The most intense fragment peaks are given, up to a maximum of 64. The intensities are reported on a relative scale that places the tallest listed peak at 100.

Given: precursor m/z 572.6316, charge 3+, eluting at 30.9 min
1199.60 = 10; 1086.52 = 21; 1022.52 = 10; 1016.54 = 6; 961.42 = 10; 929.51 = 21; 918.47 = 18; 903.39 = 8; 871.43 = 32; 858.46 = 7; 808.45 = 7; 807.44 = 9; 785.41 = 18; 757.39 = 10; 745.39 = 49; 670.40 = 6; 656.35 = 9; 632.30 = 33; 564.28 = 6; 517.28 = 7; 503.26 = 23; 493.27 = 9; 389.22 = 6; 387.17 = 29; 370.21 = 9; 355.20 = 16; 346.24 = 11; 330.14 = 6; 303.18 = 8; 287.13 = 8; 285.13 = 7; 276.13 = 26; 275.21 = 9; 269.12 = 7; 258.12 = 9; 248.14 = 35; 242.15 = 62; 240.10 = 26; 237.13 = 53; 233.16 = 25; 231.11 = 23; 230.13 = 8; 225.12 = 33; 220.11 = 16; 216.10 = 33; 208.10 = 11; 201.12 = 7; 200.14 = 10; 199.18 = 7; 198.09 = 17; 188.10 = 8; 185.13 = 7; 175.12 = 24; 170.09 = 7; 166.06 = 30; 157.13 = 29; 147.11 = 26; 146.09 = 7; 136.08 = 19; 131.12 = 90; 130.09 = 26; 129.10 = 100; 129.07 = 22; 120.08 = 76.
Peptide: IQQFLSQNTYM(ox)AKK
P(correct): 99%
Calculated mass: 1714.8712 Da; Mass error: +1.0 ppm; Backbone bonds with an ion: 11 of 13; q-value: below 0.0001; Neutral mass: 1714.873 Da; Stretches of unproven order: I1-Q2, S6-Q7
Annotation:
y1-H2O: 129.10
imm F: 120.08
b2: 242.15
b2-NH3: 225.12
y7: 871.43
y1: 147.11
y1-NH3: 130.09
y9: 1086.52
imm Y: 136.08
y3: 346.24
y10: 1199.60
y6: 757.39
y4: 493.27
y5: 656.35
y7-CH4SO: 807.44
y2: 275.21
b3: 370.21
b4: 517.28
internal-QFL: 389.22
Likely co-fragmented peptide: QSAILEAEGAR/2 at m/z 572.80, with y1 175.12, b2 216.10, b3 287.13, y3 303.18, y5 503.26, y6 632.30, y7 745.39, y8 858.46, y9 929.51

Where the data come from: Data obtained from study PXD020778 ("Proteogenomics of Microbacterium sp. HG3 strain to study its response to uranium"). Material from Microbacterium sp. was analysed. Sample details: strain: HG3. The protease here was trypsin. Instrument for these spectra: Q Exactive HF.